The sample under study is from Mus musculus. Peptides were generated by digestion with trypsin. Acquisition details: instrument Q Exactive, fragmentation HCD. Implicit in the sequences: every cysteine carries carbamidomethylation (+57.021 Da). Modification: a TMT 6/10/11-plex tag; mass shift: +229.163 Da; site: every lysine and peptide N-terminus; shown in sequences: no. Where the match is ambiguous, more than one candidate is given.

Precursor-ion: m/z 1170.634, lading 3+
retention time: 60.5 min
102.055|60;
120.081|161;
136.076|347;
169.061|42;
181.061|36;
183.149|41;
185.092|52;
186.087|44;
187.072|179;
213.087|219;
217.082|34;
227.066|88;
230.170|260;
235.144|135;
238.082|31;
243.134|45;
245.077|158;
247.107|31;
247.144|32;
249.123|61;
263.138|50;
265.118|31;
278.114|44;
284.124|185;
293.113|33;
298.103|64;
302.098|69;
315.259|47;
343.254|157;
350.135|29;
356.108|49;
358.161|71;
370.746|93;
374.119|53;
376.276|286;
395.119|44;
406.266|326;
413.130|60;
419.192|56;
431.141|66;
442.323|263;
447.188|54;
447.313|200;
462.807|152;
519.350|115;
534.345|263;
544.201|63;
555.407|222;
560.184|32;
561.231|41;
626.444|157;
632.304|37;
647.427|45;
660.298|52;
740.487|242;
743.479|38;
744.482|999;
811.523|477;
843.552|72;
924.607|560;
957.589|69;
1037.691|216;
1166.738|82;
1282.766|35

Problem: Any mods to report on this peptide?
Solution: No, none to report.

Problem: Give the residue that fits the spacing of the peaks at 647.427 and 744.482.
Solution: Subtraction gives 97.055, which matches the residue mass of proline (P) (97.053).

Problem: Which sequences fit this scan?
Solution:
- LVIANALIEDEGEYVFTPDAYNVPLSAK: high

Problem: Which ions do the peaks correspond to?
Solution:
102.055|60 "imm. E";
120.081|161 "imm. F";
136.076|347 "imm. Y";
169.061|42 "EG-H2O internal";
181.061|36 "unknown";
183.149|41 "unknown";
185.092|52 "PD-CO internal";
186.087|44 "AN internal";
187.072|179 "EG internal";
213.087|219 "PD internal";
217.082|34 "ED-CO internal";
227.066|88 "ED-H2O internal";
230.170|260 "whole tag";
235.144|135 "YV-CO internal";
238.082|31 "unknown";
243.134|45 "IE internal";
245.077|158 "ED internal";
247.107|31 "unknown";
247.144|32 "VF internal";
249.123|61 "FT internal";
263.138|50 "YV internal";
265.118|31 "EY-CO internal";
278.114|44 "YN internal";
284.124|185 "PDA internal";
293.113|33 "EY internal";
298.103|64 "unknown";
302.098|69 "DEG internal";
315.259|47 "a(1)";
343.254|157 "b(1)";
350.135|29 "GEY internal";
356.108|49 "EDE-H2O internal";
358.161|71 "IED internal";
370.746|93 "unknown";
374.119|53 "EDE internal";
376.276|286 "y(1)";
395.119|44 "unknown";
406.266|326 "unknown";
413.130|60 "unknown";
419.192|56 "unknown";
431.141|66 "EDEG internal";
442.323|263 "b(2)";
447.188|54 "PDAY internal";
447.313|200 "y(2)";
462.807|152 "unknown";
519.350|115 "unknown";
534.345|263 "y(3)";
544.201|63 "unknown";
555.407|222 "b(3)";
560.184|32 "unknown";
561.231|41 "PDAYN internal";
626.444|157 "b(4)";
632.304|37 "unknown";
647.427|45 "y(4)";
660.298|52 "PDAYNV internal";
740.487|242 "b(5)";
743.479|38 "unknown";
744.482|999 "y(5)";
811.523|477 "b(6)";
843.552|72 "y(6)";
924.607|560 "b(7)";
957.589|69 "y(7)";
1037.691|216 "b(8)";
1166.738|82 "b(9)";
1282.766|35 "unknown"